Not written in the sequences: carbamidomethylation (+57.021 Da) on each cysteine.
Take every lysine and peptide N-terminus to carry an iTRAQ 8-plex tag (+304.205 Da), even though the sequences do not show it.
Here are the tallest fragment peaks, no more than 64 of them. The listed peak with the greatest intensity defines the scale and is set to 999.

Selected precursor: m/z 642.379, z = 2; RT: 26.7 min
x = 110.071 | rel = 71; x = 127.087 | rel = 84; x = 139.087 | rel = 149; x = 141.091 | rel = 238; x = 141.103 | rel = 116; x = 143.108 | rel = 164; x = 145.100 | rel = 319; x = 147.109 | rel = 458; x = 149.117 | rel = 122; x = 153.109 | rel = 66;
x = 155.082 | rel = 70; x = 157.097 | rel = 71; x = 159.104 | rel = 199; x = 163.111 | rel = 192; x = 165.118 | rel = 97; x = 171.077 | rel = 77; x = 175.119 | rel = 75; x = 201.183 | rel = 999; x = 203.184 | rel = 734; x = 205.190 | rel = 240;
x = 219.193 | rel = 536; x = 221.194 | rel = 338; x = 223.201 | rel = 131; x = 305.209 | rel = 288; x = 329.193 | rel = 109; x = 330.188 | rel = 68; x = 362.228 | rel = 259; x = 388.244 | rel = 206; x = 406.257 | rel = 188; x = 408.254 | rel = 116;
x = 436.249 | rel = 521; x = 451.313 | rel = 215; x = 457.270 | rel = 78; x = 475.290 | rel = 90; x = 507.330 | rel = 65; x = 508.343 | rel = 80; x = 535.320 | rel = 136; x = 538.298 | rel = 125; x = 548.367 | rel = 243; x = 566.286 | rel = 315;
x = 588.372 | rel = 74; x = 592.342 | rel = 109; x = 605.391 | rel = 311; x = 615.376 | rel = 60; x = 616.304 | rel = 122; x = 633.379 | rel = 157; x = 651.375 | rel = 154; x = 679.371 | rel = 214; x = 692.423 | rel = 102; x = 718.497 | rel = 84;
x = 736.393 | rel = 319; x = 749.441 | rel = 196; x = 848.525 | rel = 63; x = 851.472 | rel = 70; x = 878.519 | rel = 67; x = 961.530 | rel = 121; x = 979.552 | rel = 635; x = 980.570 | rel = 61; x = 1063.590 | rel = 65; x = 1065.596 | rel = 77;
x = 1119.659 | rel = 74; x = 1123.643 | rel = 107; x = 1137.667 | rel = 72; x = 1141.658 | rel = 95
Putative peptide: VMGSGPK - about even; alternatively MVGSGPK - less likely; alternatively MVGPSGK - less likely
Neutral mass: 1282.743 Da
Ions assigned (first sequence):
305.21 whole tag
451.31 y1
507.33 a2
535.32 b2
548.37 y2
592.34 b3
605.39 y3
633.38 precursor-H2O 2+
651.38 a4
679.37 b4
692.42 y4
736.39 b5
749.44 y5

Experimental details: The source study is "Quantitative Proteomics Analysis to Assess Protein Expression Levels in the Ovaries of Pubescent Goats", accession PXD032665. organism=Capra hircus. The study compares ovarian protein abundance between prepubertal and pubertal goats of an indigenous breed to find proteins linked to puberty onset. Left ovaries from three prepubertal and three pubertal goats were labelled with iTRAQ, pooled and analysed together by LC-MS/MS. Recorded for this sample: strain: Anhui white goat; material: ovary; itraq mix: prepubertal and pubertal ovaries. Proteolysis: trypsin. Mass spectrometer: Q Exactive HF.